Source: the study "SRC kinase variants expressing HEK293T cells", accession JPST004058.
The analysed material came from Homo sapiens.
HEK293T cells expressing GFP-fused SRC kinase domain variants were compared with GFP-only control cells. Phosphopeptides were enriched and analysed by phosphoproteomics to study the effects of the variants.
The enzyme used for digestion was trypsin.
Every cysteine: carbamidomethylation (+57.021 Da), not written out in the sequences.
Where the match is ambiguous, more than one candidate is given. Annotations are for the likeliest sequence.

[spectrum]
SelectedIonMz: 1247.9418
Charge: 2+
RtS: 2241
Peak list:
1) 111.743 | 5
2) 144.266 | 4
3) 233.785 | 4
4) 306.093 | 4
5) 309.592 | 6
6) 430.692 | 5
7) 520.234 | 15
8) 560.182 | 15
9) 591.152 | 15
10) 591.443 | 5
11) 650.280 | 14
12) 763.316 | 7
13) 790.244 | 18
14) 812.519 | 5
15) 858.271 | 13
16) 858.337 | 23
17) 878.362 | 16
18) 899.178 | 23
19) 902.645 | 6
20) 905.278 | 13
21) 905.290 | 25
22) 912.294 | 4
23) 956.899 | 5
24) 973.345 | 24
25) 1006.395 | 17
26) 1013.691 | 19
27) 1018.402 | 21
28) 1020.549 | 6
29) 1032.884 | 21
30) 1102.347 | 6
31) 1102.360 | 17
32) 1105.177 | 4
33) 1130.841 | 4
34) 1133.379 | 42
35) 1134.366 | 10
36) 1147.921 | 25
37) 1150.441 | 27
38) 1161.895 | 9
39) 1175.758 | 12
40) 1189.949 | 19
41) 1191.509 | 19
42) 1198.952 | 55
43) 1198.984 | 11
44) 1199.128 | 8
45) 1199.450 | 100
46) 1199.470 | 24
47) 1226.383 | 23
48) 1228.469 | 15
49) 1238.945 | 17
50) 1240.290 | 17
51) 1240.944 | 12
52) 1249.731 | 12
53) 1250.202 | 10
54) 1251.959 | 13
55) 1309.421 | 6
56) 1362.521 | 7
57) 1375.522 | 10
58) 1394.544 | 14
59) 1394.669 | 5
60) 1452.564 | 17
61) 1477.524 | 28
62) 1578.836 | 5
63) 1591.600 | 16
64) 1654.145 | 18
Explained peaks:
520.234 y4
763.316 y6 +NE
1102.360 y9 +GS[Phospho]D
1362.521 y11 +LF
1477.524 y12 +D
1032.884 y17^2+
1147.921 y19^2+ +DD
560.182 b5
790.244 b7 +DD
905.278 b8 +D
1133.379 b10 +ID
1228.469 b11-H2O
1375.522 b12-H2O
1198.952 precursor-H3PO4^2+
1238.945 precursor-H2O^2+
1199.450 precursor-H3PO4^2+ isotope
Putative IDs:
1) AEDDEDDDIDLFGS[Phospho]DNEEEDK (99%)
Elemental formula: C96H140N23O53P | Share of listed intensity explained: 41% | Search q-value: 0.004 | Residues whose order the peaks leave open: A1-E2, L11-F12, G13-D15, N16-E17, E18-K21